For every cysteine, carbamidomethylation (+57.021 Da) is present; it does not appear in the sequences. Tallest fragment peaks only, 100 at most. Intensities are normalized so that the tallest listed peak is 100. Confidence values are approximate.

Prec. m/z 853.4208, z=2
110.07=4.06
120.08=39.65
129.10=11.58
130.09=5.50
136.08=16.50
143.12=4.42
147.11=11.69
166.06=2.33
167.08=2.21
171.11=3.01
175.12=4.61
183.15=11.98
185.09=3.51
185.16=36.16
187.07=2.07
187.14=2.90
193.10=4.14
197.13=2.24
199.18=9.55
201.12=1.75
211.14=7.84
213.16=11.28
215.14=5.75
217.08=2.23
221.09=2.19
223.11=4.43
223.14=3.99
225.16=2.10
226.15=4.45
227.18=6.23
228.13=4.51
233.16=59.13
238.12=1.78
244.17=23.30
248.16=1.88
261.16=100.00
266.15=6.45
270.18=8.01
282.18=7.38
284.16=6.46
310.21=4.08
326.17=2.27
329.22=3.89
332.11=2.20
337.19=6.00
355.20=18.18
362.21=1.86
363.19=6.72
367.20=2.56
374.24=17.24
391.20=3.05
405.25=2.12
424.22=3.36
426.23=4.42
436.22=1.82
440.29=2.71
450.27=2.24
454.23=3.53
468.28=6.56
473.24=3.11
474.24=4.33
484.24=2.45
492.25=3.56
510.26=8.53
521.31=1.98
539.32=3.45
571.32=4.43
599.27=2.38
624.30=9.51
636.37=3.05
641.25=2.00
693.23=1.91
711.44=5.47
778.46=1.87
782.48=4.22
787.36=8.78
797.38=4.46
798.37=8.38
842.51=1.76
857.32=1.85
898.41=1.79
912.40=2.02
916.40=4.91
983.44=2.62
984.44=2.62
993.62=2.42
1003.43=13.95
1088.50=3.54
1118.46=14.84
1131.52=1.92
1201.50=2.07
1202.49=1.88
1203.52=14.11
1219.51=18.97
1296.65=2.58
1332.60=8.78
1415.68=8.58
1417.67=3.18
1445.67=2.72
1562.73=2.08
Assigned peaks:
147.11	y1 +K
363.19	y3 +TD
510.26	y4 +F
624.30	y5 +N
787.36	y6 +Y
916.40	y7 +E
1003.43	y8 +S
1118.46	y9 +N(deam)
1219.51	y10 +T
1332.60	y11 +L
1445.67	y12 +I
261.16	b2 +IF
374.24	b3 +I
129.10	y1-H2O
130.09	y1-NH3
1201.50	y10-H2O
1202.49	y10-NH3
233.16	a2
187.14	LT-CO internal
197.13	LT-H2O internal
199.18	IL-CO internal
215.14	LT internal
217.08	TN(deam) internal
227.18	IL internal
332.11	N(deam)SE internal
120.08	Imm-F
136.08	Imm-Y
Possible identities:
- IFILTN(deam)SEYNFTDK - 99%
PTMs: deamidation on N6
Precursor mass error: +1.4 ppm
Intensity explained: 53%
Backbone bonds with an ion: 11 of 13
Measured neutral mass: 1704.827 Da

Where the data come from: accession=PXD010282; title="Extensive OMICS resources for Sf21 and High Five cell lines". Organisms in this study: Spodoptera frugiperda and Trichoplusia ni. Proteins were proteolysed with trypsin. Fragments with a clear isotope pattern were recalculated as singly charged ions.